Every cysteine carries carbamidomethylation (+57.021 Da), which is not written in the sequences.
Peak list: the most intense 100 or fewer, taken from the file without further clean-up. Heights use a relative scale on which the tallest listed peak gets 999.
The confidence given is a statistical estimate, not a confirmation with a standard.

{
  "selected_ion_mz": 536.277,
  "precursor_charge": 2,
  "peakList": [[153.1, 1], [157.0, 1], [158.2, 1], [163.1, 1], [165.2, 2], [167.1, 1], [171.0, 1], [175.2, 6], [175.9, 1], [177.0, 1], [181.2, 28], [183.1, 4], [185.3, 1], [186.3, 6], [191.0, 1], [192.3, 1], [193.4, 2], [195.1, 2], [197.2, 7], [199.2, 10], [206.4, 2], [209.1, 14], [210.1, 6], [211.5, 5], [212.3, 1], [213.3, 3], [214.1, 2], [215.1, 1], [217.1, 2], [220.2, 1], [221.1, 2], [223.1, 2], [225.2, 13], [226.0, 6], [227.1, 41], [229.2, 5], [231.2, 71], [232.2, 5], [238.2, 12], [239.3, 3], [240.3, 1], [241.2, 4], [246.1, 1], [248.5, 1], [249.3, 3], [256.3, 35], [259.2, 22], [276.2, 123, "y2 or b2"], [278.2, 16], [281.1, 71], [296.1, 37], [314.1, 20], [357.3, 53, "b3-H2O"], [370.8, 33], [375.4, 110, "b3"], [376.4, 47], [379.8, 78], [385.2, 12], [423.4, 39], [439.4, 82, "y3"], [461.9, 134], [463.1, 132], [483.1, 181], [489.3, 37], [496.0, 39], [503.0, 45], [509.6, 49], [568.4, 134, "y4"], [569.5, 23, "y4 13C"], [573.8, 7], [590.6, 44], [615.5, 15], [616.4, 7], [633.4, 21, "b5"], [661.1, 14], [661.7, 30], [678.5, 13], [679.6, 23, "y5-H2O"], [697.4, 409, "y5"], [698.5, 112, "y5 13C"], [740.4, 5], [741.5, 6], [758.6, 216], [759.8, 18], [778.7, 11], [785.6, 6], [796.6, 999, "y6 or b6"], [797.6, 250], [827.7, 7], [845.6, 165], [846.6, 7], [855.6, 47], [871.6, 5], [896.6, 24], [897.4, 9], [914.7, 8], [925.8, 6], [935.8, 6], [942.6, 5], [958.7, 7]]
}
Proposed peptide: FKVQ[+0.9840]EYTR [0.98]
Modified residues: deamidation on Q4
Chemical formula: C49H74N12O15
Theoretical neutral mass: 1070.5397 Da
From protein: Small ribosomal subunit protein uS14B (rpsN1, P12878)
Protein positions: 16-23
Organism: Bacillus subtilis
Order taken from the database: F1-V3, Y6-R8

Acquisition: The biological material was derived from Bacillus subtilis subsp. subtilis str. 168. Sample details: strain: 168; material: cells; medium: LB; extract: anti-FLAG affinity pull-down, in-gel tryptic digest. Proteolysis: trypsin. Tandem mass spectra were obtained on Q Exactive Plus. Low-resolution MS/MS; allow 0.5 m/z on fragment masses.